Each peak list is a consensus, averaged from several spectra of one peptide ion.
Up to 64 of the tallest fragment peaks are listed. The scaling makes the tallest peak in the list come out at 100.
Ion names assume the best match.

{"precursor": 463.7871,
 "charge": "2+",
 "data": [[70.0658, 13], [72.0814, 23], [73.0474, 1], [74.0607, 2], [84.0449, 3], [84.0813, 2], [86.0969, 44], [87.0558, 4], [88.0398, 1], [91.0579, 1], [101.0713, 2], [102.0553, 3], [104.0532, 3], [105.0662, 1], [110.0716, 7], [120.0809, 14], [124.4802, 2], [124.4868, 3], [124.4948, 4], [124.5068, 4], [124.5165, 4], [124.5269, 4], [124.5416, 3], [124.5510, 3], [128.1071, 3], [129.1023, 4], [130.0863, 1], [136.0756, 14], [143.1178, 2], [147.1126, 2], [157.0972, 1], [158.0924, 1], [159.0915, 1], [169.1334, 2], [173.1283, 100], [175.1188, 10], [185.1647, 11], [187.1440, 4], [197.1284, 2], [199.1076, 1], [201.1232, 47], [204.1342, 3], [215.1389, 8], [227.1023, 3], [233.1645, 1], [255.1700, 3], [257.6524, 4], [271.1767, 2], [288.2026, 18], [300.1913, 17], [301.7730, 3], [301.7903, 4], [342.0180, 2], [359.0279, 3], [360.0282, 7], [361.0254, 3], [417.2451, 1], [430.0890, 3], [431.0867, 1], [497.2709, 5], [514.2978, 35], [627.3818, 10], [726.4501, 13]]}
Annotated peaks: {"y1 +R": 175.12, "y2 +I": 288.20, "y3 +E": 417.25, "y4 +P": 514.30, "y4^2": 257.65, "y5 +L": 627.38, "y6 +V": 726.45, "b2 +SI": 201.12, "b3 +V": 300.19, "y1-NH3": 158.09, "y2-NH3": 271.18, "y4-NH3": 497.27, "a2": 173.13, "internal PE-CO": 199.11, "internal PE": 227.10, "imm(P)": 70.07, "imm(V)": 72.08, "imm(E-H2O)": 84.04, "imm(L/I)": 86.10, "imm(E)": 102.06}
What it could be:
1. SIVLPEIR, confident
Mods: none
Calculated monoisotopic mass: 925.5597 Da
Bonds covered: 6 of 7
Source protein: Phosphoenolpyruvate synthase regulatory protein (ppsR, P0A8A4)

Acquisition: Sample origin: Escherichia coli. Fragmentation technique: HCD.